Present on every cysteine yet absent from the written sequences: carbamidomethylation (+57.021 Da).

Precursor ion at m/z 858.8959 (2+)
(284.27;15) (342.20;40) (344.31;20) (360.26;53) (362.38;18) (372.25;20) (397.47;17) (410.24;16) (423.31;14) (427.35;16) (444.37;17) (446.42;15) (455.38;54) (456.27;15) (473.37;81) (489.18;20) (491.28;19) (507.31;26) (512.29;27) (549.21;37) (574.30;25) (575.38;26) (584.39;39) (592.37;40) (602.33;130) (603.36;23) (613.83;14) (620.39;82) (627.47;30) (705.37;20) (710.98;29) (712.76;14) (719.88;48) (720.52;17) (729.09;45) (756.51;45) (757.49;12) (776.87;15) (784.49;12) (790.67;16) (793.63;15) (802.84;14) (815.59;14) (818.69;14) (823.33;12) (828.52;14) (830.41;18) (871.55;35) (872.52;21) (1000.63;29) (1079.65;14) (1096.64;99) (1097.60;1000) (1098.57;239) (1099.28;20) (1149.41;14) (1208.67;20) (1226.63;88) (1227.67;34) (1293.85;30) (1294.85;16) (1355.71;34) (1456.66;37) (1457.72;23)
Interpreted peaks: 284.27 (y2) | 344.31 (b3-18) | 473.37 (b4-18) | 512.29 (y4) | 592.37 (a5) | 602.33 (b5-18) | 620.39 (b5) | 627.47 (y5) | 719.88 (y12-18^2) | 729.09 (y12^2) | 756.51 (y6) | 757.49 (y6 iso1) | 871.55 (y7) | 872.52 (y7 iso1) | 1000.63 (y8) | 1097.60 (y9) | 1098.57 (y9 iso1) | 1226.63 (y10) | 1227.67 (y10 iso1) | 1355.71 (y11) | 1456.66 (y12) | 1457.72 (y12 iso1)
Sequences that fit:
  LFTEEPEDEDDIVR[+10.0083] - 99%
Modified residues: a heavy SILAC label on R14
Calculated mass: 1715.7765 Da
Matched intensity: 69%
Backbone bonds with an ion: 10 of 13

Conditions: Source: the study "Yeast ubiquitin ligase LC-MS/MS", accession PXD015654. Sample: Saccharomyces cerevisiae. Sample details: material: cells; medium: synthetic complete medium (SILAC light/heavy); time: early logarithmic phase. Digestion was done with trypsin. The mass spectrometer used was LTQ Orbitrap Velos, with CID as the fragmentation method. Fragments were measured at unit resolution, so match them within 0.5 m/z.